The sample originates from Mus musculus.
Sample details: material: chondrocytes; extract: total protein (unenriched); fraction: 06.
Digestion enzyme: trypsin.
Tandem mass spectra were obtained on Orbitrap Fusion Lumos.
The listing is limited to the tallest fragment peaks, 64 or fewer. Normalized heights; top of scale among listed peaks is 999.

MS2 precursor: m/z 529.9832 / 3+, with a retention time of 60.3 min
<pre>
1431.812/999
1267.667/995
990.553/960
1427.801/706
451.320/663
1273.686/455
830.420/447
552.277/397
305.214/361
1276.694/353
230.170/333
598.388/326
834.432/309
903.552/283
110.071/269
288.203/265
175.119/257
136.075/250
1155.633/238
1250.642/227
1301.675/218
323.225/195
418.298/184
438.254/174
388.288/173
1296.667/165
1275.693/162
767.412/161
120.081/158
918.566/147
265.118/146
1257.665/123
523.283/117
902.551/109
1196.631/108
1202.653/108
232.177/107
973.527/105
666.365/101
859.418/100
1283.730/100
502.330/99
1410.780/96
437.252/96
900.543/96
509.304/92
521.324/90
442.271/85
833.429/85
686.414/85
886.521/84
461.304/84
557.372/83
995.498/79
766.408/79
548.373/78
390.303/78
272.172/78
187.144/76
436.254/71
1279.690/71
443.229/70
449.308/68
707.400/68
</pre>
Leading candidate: (+304.21)-IRETADFK(+304.21)
Confidence in the match: 90%
Also possible: none
PTMs: a TMTpro tag on the N-terminus and a TMTpro tag on K8; Chemical formula: C59[13C]14H120N14[15N]4O20; Share of listed intensity explained: 23%; Source protein: Filamin-B (Flnb, Q80X90); Location: 469-476; Organism: Mus musculus; Order taken from the database: R2-D6
Explained peaks: 120.081 imm. F; 305.214 whole tag; 390.303 a1; 418.298 b1; 451.320 y1; 557.372 b2-NH3; 598.388 y2; 686.414 b3-NH3; 767.412 y4-NH3; 973.527 b6-NH3; 990.553 b6